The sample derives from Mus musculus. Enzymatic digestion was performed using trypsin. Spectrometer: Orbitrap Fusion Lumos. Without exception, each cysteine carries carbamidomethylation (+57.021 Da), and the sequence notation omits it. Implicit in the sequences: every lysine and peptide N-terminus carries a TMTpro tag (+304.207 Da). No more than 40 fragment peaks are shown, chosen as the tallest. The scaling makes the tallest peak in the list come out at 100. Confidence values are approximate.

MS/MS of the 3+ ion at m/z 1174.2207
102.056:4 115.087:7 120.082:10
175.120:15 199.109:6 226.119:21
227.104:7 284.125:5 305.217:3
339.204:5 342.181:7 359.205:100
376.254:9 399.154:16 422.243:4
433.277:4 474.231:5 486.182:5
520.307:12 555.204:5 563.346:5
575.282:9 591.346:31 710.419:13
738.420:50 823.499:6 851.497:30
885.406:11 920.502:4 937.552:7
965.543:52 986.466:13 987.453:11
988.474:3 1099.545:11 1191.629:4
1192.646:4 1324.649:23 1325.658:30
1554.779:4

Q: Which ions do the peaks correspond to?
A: [(175.120, "y1"), (359.205, "y3"), (474.231, "y4"), (575.282, "y5"), (885.406, "y7"), (986.466, "y8"), (1099.545, "y9"), (1324.649, "y11"), (376.254, "b1"), (433.277, "b2"), (520.307, "b3"), (591.346, "b4"), (738.420, "b5"), (851.497, "b6"), (965.543, "b7"), (1191.629, "b9"), (342.181, "y3-NH3"), (710.419, "a5"), (823.499, "a6"), (937.552, "a7"), (199.109, "int(PE-CO)"), (226.119, "int(PQ)"), (227.104, "int(PE)"), (284.125, "int(PEG)"), (339.204, "int(PQL)"), (399.154, "int(PEGD)"), (102.056, "immonium E"), (120.082, "immonium F"), (305.217, "intact tag"), (1325.658, "y11 M+1")]

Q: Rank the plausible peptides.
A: AGSAFLNPEGDSSTEAENDPQLTFYTDPSR
Estimated confidence: 99%
Could also be: -

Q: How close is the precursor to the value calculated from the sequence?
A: Referenced to the computed m/z of 1174.2152, the error is +4.7 ppm.